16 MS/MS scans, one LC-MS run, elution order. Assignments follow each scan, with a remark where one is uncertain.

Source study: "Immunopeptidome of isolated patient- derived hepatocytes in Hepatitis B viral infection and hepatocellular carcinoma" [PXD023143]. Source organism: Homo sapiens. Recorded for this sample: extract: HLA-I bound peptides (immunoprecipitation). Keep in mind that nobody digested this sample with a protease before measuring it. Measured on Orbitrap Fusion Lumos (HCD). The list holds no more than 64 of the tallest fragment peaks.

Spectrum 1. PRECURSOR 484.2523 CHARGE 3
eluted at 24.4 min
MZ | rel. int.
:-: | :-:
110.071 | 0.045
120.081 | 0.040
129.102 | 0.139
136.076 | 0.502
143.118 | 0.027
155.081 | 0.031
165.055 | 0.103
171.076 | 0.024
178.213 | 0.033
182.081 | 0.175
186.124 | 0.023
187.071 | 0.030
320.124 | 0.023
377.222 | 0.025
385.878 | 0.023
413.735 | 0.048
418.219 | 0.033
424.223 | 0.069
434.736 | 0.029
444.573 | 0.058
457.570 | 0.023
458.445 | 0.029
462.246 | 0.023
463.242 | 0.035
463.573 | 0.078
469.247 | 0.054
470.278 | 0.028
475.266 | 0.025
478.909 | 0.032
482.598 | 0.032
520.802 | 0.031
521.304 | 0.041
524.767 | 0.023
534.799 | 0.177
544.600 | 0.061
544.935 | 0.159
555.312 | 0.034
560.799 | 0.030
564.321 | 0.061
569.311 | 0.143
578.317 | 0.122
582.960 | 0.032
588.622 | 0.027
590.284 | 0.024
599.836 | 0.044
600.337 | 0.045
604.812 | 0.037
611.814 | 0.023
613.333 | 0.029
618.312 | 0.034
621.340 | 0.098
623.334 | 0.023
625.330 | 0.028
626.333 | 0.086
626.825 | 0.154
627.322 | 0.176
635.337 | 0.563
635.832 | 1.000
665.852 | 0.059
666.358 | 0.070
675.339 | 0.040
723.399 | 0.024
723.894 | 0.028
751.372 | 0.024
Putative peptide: RQRQKELESNY
Certainty: probable, 90%
Monoisotopic mass: 1449.7324 Da
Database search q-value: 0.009
Taxon: Homo sapiens
Order not fixed by the main ion series: R1-E6
Ions assigned: imm Y 136.076; y1 182.081; b6^2 413.735; b7^2 470.278; b8^2 534.799; b9-18^2 569.311; b9^2 578.317; b10-18^2 626.333; b10-17^2 626.825; b10-17^2 iso1 627.322; b10^2 635.337

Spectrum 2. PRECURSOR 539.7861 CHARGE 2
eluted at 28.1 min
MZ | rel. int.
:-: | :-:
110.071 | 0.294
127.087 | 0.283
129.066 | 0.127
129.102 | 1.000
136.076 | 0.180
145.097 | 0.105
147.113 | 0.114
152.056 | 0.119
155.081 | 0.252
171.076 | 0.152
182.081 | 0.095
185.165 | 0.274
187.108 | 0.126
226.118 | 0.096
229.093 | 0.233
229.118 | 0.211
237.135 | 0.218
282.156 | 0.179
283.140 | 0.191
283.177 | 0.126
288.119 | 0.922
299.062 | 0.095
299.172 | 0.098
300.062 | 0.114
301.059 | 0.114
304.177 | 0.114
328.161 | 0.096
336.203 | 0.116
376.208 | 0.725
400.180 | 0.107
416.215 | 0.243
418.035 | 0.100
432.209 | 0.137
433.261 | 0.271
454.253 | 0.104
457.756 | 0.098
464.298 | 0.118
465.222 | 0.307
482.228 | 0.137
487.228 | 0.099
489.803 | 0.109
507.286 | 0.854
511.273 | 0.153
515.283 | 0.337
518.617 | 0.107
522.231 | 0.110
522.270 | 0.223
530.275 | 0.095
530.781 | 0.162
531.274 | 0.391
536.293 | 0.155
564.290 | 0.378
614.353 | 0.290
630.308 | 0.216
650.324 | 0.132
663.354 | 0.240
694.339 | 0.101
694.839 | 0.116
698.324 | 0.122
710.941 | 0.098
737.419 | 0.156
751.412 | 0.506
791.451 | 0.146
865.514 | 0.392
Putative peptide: GNGVHVVKPGD
Certainty: secure, 99%
Monoisotopic mass: 1077.5567 Da
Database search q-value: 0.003
Taxon: Staphylococcus aureus
Order not fixed by the main ion series: P9-D11
Ions assigned: imm H 110.071; b3 229.093; internal KPG 283.177; y3 288.119; b4 328.161; internal VHV 336.203; y7^2 376.208; y4 416.215; y9^2 454.253; internal HVVK 464.298; b5 465.222; y10^2 511.273; y5 515.283; precursor-18^2 530.781; precursor-17^2 531.274; a6 536.293; b6 564.290; y6 614.353; b7 663.354; y7 751.412; b8 791.451

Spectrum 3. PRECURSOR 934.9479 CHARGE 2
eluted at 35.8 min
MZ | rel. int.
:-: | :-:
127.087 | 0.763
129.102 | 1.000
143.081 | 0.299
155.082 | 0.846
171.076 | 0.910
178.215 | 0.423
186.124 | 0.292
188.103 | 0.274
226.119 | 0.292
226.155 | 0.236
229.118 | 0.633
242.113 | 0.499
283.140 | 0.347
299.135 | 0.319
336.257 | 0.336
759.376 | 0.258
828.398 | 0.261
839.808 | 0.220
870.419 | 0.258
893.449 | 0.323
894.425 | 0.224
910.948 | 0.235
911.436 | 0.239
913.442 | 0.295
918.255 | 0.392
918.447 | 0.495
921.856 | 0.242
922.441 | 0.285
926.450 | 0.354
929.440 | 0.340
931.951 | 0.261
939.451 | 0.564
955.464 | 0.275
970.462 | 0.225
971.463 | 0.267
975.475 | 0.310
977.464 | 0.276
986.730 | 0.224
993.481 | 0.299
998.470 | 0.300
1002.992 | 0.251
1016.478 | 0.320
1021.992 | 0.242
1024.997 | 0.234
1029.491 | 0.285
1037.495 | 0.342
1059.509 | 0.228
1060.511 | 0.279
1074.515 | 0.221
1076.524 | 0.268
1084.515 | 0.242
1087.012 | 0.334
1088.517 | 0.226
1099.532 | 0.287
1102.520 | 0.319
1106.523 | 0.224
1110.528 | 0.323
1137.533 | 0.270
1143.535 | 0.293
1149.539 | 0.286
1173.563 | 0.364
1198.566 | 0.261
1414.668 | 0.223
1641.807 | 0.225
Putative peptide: not identified

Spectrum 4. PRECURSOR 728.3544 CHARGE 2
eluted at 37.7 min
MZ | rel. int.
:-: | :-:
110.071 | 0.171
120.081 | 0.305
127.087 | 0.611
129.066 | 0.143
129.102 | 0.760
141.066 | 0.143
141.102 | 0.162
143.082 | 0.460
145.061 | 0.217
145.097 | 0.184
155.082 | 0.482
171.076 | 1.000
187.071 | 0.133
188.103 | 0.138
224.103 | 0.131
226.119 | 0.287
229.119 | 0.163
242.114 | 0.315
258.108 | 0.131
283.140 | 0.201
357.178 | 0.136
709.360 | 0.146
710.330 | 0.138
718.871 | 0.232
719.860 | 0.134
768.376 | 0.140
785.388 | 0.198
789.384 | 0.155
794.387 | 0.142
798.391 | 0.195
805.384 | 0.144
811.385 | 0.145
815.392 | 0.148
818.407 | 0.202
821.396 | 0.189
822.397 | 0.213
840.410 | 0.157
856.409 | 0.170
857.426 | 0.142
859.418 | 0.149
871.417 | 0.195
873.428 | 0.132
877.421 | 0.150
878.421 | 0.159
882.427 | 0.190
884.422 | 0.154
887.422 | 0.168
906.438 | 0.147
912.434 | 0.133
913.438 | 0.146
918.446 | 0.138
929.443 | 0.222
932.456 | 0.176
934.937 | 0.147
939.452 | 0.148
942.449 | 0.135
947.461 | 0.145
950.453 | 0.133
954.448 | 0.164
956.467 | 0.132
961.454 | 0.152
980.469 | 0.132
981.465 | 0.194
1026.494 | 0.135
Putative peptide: no reliable match

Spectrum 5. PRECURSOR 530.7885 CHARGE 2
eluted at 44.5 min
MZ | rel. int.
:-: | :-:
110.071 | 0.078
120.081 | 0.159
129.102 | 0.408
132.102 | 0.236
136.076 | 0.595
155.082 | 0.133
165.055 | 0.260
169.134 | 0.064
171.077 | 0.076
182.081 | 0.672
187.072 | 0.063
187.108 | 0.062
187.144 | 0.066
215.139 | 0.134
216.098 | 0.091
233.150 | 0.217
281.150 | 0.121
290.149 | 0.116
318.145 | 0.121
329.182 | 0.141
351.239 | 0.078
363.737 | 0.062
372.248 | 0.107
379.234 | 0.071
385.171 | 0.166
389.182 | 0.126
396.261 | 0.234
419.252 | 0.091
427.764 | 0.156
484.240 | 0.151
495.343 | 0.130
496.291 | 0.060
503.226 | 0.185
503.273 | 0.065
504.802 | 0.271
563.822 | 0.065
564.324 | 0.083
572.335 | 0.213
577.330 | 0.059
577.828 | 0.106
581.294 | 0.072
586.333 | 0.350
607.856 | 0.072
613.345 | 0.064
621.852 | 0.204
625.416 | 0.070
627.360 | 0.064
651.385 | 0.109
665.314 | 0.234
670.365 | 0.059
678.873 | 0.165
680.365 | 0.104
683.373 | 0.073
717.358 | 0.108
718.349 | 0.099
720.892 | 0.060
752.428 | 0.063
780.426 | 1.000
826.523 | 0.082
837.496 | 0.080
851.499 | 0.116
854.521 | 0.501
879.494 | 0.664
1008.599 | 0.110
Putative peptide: KAPVPTGEVY
Certainty: probable, 90%
Monoisotopic mass: 1059.5601 Da
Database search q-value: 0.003
Taxon: Homo sapiens
Order not fixed by the main ion series: K1-V4, P5-G7
Ions assigned: imm Y 136.076; y1 182.081; y2 281.150; b4-17 379.234; internal PTGE 385.171; b4 396.261; internal PTGEV 484.240; b6-17 577.330; b7 651.385; y6 665.314; a8 752.428; b8 780.426; a9 851.499; b9 879.494
Probable co-eluting peptide: KVRIQTQPGYANTL (3+, m/z 530.30): y1 132.102; y2 233.150; y5 581.294; b5 625.416; b7 854.521; b9 1008.599

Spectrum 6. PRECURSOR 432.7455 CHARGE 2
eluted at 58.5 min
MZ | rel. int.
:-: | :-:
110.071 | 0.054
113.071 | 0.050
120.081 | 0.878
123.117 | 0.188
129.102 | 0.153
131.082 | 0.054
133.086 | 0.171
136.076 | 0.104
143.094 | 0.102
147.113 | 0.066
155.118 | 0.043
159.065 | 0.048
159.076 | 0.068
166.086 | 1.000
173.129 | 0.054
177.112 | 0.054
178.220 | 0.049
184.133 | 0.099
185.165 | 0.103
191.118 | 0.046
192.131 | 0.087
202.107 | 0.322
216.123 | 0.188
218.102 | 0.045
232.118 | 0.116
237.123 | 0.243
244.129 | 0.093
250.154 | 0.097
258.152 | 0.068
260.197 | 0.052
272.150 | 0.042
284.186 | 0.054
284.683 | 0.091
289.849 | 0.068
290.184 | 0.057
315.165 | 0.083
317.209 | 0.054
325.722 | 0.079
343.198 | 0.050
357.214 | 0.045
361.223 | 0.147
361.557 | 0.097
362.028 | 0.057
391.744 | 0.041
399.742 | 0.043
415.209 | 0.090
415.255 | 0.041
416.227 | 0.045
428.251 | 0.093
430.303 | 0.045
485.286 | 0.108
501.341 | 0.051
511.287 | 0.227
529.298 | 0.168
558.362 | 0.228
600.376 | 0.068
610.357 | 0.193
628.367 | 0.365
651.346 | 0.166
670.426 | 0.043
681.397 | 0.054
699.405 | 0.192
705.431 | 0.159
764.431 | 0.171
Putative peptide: KDLATVAF
Certainty: probable, 95%
Monoisotopic mass: 863.4753 Da
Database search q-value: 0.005
Taxon: Homo sapiens
Order not fixed by the main ion series: K1-D2
Ions assigned: imm F 120.081; y1 166.086; y2 237.123; b2 244.129; internal ATVA 343.198; b3 357.214; b4 428.251; b5-18 511.287; b5 529.298; a6 600.376; b6-18 610.357; b6 628.367; b7-18 681.397; b7 699.405

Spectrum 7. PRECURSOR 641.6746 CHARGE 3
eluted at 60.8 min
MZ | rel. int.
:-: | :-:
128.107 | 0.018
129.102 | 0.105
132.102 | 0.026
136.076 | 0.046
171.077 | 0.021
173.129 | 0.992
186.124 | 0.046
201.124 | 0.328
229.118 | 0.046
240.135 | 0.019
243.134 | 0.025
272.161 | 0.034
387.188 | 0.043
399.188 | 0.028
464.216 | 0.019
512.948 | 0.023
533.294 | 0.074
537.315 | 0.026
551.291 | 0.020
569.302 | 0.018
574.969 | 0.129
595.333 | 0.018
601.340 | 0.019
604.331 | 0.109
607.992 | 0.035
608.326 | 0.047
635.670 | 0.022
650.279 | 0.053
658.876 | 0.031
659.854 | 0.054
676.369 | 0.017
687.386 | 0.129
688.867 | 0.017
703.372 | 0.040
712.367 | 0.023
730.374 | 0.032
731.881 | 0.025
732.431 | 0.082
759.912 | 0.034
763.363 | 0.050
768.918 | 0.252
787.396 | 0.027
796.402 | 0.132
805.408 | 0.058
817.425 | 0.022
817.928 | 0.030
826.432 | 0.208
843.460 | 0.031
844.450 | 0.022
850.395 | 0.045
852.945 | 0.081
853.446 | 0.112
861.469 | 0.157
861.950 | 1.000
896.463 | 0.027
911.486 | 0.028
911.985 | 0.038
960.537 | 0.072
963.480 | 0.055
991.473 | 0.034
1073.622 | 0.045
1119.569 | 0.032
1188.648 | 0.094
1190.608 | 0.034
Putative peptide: unassigned

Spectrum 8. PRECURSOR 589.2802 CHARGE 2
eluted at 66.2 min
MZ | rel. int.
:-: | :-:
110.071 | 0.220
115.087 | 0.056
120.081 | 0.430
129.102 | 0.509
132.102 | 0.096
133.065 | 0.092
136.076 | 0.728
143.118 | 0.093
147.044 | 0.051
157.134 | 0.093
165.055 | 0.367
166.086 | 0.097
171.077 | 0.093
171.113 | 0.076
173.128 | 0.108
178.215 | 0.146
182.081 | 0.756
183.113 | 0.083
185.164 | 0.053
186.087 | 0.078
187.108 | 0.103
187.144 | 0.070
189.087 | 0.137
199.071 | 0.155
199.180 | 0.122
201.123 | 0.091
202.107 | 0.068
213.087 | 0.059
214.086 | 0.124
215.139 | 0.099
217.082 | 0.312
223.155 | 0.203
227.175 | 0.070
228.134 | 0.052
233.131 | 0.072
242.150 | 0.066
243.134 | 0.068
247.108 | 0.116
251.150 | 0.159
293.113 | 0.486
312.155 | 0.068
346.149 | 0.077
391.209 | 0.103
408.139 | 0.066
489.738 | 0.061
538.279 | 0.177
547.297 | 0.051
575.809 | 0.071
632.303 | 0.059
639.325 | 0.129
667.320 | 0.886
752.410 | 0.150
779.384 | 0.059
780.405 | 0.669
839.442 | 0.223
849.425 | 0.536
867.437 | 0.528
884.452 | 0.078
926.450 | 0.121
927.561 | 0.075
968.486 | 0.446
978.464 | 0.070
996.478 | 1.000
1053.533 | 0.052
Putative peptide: RAYFELSEY
Certainty: secure, 98%
Monoisotopic mass: 1176.5451 Da
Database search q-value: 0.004
Taxon: Homo sapiens
Order not fixed by the main ion series: R1-Y3
Ions assigned: imm F 120.081; imm Y 136.076; internal LS-28 173.128; y1 182.081; internal LS-18 183.113; internal SE-28 189.087; internal SE-18 199.071; internal LS 201.123; internal EL-28 215.139; internal SE 217.082; internal EL 243.134; y2-18 293.113; b3 391.209; b8-18^2 489.738; b4 538.279; a5 639.325; b5 667.320; a6 752.410; b6 780.405; a7 839.442; b7-18 849.425; b7 867.437; a8 968.486; b8-18 978.464; b8 996.478

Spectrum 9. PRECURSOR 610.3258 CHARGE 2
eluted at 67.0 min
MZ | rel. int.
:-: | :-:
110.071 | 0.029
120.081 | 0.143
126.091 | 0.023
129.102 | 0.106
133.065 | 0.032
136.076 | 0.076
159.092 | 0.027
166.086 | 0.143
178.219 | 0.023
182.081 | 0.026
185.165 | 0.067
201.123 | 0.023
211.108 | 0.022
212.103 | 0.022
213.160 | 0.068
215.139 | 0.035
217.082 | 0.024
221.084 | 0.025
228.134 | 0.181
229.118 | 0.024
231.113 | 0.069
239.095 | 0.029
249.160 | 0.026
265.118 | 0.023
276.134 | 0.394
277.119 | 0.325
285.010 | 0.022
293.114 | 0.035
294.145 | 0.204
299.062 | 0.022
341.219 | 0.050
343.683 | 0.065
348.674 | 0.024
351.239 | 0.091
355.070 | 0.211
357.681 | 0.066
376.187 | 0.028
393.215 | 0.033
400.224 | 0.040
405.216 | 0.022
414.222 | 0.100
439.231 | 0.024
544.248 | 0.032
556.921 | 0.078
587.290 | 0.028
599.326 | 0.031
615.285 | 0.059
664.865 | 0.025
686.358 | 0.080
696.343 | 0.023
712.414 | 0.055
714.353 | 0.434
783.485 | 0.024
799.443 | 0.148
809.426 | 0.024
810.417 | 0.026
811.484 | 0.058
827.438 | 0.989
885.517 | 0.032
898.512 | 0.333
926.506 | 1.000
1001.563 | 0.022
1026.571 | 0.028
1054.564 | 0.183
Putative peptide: DGSQRAVLVQF
Certainty: probable, 95%
Monoisotopic mass: 1218.6357 Da
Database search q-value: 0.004
Taxon: Homo sapiens
Order not fixed by the main ion series: D1-R5
Ions assigned: imm F 120.081; y1 166.086; internal VL-28 185.165; internal VL 213.160; internal VQ 228.134; y2-18 276.134; y2-17 277.119; y2 294.145; internal LVQ 341.219; b7-18^2 348.674; b7^2 357.681; y3-17 376.187; y3 393.215; b8-18^2 405.216; b8^2 414.222; b5 544.248; a6 587.290; b6 615.285; a7 686.358; b7-18 696.343; b7 714.353; a8 799.443; b8-18 809.426; b8-17 810.417; b8 827.438; a9 898.512; b9 926.506; a10 1026.571; b10 1054.564

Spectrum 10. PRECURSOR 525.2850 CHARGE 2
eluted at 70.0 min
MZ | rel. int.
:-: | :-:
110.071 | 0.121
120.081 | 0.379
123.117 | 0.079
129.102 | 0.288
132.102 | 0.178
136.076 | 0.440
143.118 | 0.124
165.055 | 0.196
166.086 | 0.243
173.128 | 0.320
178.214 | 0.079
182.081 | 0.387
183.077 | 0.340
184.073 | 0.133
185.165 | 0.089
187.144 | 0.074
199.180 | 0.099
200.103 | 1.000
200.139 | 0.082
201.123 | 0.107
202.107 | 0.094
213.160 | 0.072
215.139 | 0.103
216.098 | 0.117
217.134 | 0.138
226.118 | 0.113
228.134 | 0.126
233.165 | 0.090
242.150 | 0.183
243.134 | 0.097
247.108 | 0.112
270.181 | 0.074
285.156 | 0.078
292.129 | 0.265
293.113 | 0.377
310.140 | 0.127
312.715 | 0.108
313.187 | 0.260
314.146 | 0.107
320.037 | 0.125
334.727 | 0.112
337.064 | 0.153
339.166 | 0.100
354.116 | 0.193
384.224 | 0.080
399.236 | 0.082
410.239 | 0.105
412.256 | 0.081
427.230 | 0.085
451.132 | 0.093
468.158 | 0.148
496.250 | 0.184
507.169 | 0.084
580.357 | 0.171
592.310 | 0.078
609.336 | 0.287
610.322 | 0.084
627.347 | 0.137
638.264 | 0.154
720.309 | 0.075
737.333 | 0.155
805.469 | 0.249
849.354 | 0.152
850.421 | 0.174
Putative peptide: AQNLSIIQY
Certainty: secure, 99%
Monoisotopic mass: 1048.5553 Da
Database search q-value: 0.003
Taxon: Homo sapiens
Order not fixed by the main ion series: A1-Q2, S5-I6
Ions assigned: imm Y 136.076; y1 182.081; b2-17 183.077; b2 200.103; y2-18 292.129; y2-17 293.113; y2 310.140; b3 314.146; a4 399.236; b4 427.230; b5-18 496.250; b6-18 609.336; b6-17 610.322; b6 627.347

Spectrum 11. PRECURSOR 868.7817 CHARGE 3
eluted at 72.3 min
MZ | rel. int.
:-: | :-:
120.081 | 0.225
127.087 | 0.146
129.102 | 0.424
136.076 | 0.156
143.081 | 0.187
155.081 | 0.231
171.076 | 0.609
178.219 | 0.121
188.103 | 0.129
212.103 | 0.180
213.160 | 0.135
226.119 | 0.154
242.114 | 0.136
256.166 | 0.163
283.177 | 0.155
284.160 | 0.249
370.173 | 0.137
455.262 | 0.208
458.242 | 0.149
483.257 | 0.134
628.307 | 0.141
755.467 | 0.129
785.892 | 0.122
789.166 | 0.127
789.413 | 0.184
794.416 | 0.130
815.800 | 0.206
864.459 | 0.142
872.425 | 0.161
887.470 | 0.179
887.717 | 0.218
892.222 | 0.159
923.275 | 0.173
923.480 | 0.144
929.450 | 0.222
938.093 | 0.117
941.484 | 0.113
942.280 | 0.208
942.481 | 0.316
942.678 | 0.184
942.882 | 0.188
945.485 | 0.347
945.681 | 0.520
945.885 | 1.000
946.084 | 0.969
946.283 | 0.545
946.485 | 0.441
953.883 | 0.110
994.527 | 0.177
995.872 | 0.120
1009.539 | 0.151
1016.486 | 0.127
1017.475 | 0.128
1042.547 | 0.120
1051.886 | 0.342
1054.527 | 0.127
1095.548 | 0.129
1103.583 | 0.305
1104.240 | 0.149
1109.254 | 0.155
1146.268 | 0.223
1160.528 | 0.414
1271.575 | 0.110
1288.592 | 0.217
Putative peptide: no peptide assigned

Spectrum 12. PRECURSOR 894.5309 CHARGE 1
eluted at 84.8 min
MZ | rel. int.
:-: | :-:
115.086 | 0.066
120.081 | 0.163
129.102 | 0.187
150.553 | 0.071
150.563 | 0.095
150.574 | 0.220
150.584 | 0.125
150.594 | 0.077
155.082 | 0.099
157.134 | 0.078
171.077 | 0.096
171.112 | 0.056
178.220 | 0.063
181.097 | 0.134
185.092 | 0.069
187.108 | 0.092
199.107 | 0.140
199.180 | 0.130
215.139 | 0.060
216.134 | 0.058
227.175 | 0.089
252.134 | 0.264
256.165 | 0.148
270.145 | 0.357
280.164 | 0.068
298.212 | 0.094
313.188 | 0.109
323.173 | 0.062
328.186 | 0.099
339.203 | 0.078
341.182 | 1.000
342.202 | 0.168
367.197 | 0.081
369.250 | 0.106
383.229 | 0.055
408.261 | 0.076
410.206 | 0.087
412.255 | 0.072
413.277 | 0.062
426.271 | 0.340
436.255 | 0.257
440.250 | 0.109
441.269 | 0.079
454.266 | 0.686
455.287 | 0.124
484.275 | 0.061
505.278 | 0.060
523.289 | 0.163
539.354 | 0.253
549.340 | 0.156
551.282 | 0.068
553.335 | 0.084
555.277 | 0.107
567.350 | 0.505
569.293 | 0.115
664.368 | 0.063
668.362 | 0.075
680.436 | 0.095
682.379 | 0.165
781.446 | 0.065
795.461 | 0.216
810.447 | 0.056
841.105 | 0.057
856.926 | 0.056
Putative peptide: LVEVPAAPV
Certainty: probable, 90%
Monoisotopic mass: 893.5222 Da
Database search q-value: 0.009
Taxon: Homo sapiens
Order not fixed by the main ion series: P5-A7, P8-V9
Ions assigned: y2 215.139; y4-18 339.203; b3 342.202; a4 413.277; b4 441.269; y5 454.266; y6 553.335; y7-18 664.368; y7 682.379; y8 781.446

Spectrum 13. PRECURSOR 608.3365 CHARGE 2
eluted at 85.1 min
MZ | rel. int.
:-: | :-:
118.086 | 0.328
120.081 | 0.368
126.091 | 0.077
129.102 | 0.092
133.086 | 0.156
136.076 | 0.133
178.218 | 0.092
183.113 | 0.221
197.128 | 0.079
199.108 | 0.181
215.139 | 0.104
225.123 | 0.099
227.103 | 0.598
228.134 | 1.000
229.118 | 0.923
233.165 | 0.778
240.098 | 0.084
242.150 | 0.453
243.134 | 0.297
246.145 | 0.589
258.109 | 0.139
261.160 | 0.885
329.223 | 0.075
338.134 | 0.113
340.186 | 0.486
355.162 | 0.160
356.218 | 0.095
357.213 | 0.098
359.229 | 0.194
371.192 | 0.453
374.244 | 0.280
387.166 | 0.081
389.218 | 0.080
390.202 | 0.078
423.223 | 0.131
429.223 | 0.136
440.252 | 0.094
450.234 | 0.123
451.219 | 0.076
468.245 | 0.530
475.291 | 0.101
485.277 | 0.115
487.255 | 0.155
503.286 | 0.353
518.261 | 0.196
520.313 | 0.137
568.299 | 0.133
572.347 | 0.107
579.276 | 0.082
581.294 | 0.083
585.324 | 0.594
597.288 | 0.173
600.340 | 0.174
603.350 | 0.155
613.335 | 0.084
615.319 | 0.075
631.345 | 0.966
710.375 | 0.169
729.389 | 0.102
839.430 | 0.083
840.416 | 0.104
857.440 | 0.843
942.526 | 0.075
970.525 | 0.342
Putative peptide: FLLEQPEIQV
Certainty: secure, 99%
Monoisotopic mass: 1214.6547 Da
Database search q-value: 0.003
Taxon: Homo sapiens
Order not fixed by the main ion series: F1-L2, P6-E7
Ions assigned: y1 118.086; imm F 120.081; internal PE-28 199.108; internal LE-28 215.139; internal LE-18 225.123; internal PE 227.103; y2-18 228.134; y2-17 229.118; a2 233.165; internal EQ-18 240.098; internal IQ 242.150; internal LE 243.134; y2 246.145; internal EQ 258.109; b2 261.160; internal PEI 340.186; internal EQP 355.162; internal LLE 356.218; y3 359.229; internal LEQ 371.192; b3 374.244; internal LEQP 468.245; a4 475.291; b4-18 485.277; b4 503.286; y5-17 568.299; y5 585.324; a5 603.350; b5-18 613.335; b5 631.345; b7-18 839.430; b7-17 840.416; b7 857.440; a8 942.526; b8 970.525

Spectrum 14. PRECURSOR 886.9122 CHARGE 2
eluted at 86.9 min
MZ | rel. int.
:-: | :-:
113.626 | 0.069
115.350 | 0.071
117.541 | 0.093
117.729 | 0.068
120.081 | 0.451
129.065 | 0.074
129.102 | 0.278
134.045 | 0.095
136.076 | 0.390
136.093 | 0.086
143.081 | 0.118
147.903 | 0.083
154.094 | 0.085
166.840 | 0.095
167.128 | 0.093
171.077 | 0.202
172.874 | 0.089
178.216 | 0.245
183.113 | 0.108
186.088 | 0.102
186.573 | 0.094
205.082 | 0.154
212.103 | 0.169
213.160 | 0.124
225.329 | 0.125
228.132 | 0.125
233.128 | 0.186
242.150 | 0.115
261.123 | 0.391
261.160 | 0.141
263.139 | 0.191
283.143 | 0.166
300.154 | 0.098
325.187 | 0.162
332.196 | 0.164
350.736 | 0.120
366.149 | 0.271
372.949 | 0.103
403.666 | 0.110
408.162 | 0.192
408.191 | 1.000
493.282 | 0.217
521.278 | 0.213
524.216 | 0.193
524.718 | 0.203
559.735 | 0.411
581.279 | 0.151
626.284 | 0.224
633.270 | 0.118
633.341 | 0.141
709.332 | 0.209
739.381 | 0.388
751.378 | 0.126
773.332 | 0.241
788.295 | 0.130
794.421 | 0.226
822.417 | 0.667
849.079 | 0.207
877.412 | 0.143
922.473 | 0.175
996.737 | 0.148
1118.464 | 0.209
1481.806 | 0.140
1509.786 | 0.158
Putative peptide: unknown

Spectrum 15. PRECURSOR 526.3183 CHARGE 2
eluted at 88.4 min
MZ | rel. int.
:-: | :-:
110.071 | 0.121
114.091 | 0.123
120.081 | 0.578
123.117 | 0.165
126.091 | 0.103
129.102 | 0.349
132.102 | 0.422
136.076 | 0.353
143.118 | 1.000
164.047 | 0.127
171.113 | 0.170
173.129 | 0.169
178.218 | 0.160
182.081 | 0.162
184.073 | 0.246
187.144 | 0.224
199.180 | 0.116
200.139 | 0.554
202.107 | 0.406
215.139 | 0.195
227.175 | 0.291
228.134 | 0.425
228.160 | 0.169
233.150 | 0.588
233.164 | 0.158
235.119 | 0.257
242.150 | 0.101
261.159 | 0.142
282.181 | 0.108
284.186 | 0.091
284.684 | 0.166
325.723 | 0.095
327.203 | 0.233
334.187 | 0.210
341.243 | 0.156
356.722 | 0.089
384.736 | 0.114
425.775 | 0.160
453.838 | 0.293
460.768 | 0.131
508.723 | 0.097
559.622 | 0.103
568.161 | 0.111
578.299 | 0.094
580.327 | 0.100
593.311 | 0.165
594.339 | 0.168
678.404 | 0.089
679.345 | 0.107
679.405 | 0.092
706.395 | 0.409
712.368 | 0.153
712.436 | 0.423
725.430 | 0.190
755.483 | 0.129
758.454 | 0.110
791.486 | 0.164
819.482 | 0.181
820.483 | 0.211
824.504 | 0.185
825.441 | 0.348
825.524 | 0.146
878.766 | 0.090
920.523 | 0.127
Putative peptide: none found

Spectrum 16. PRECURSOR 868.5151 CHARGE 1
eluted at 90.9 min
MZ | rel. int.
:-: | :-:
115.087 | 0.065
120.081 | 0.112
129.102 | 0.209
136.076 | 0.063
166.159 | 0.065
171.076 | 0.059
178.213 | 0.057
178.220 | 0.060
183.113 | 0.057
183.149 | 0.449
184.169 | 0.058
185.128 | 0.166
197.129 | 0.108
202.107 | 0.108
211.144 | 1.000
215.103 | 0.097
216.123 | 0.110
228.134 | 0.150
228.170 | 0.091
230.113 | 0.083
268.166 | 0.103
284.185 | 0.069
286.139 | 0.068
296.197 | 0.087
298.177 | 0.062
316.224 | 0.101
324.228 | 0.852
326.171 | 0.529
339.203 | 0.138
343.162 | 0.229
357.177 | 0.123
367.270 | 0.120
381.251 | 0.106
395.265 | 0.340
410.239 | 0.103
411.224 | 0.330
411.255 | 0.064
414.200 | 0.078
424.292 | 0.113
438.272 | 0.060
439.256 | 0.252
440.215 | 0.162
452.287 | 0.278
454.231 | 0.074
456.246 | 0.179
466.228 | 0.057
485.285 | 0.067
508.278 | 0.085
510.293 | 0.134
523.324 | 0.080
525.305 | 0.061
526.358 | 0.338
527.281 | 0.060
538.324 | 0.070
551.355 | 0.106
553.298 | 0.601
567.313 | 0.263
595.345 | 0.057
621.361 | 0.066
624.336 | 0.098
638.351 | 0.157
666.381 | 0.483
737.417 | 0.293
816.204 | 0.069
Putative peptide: GAVDPLLAL
Certainty: probable, 90%
Monoisotopic mass: 867.5066 Da
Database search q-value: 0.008
Taxon: Homo sapiens
Order not fixed by the main ion series: G1-V3
Ions assigned: y2-18 185.128; b3 228.134; internal AVD 286.139; y3 316.224; internal PLL 324.228; internal DPL 326.171; b4 343.162; internal PLLA 395.265; internal DPLL 439.256; b5 440.215; a6 525.305; y5 526.358; b6 553.298; b7 666.381; b8 737.417